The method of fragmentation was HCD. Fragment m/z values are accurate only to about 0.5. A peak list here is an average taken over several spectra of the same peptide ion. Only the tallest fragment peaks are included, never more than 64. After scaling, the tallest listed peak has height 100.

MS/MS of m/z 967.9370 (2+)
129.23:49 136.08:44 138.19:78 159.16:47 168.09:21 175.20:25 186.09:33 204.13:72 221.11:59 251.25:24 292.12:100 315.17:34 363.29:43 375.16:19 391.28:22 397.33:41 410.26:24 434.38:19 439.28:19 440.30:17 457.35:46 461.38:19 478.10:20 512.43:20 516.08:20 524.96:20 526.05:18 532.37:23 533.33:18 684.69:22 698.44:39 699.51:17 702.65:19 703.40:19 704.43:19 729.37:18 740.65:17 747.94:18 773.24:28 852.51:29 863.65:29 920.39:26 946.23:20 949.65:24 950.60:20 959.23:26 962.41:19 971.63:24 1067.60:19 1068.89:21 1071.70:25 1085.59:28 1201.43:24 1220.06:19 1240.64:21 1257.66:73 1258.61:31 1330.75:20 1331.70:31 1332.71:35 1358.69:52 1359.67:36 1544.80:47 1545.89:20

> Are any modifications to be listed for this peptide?
No reportable modification.

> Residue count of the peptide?
Residue count: 17.

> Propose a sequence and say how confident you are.
#1 YGAVWTGDNSADWDHLK [99%]

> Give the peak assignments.
397.33 = y3 | 512.43 = y4 | 698.44 = y5 | 971.63 = y8 | 1085.59 = y9 | 1257.66 = y11 | 1358.69 = y12 | 1544.80 = y13 | 773.24 = y13++ | 221.11 = b2 | 292.12 = b3 | 391.28 = b4 | 129.23 = y1-H2O | 1067.60 = y9-H2O | 1240.64 = y11-NH3 | 363.29 = a4 | 959.23 = precursor-H2O++ | 159.16 = Imm-W | 699.51 = y5 13C | 1258.61 = y11 13C | 1359.67 = y12 13C | 1545.89 = y13 13C